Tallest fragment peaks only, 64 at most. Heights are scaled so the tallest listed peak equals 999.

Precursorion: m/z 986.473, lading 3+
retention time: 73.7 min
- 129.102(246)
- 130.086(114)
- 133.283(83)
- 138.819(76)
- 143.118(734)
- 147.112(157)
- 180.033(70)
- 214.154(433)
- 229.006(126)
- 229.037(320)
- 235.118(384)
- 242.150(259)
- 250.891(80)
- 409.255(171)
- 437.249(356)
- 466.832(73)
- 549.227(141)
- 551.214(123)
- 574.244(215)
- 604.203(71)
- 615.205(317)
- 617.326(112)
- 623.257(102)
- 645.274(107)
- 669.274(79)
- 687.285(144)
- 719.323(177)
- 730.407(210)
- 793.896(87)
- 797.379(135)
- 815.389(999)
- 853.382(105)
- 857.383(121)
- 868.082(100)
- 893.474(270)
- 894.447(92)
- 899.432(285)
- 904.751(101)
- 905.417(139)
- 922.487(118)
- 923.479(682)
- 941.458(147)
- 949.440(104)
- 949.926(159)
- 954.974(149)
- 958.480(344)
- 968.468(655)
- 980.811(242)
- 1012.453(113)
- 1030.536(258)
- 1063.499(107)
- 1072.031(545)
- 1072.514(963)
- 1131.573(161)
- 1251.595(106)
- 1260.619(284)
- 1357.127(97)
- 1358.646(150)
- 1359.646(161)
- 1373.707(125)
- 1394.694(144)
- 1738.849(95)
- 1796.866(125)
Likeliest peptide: [Carbamidomethyl]-LATDKNDPHLC[Carbamidomethyl]DFIETHYLNEQVK
Posterior probability: 0.60
Not ruled out: something else - 0.40
Measured neutral mass: 2956.397 Da
Interpreted peaks: y1-H2O = 129.102, y1-NH3 = 130.086, a1 = 143.118, y1 = 147.112, a2 = 214.154, internal-PH = 235.118, b2 = 242.150, y5 = 617.326, internal-PHLC[Carbamidomethyl]D = 623.257, b12^2+ = 719.323, y6 = 730.407, b7-H2O = 797.379, b7 = 815.389, y7 = 893.474, b8-H2O = 894.447, b15-NH3^2+ = 905.417, y15^2+ = 954.974, parent-NH3^3+ = 980.811, y8 = 1030.536, y17-NH3^2+ = 1063.499, y17^2+ = 1072.031, y9 = 1131.573, y10 = 1260.619, y22^2+ = 1358.646, y11 = 1373.707

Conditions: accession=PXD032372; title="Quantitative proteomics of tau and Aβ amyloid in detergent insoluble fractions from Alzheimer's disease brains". The sample is from Homo sapiens. Sample conditions: material: frontal cortex; clinical group: Alzheimer's disease. Digested with trypsin. Precursors were fragmented using HCD; instrument: Orbitrap Eclipse.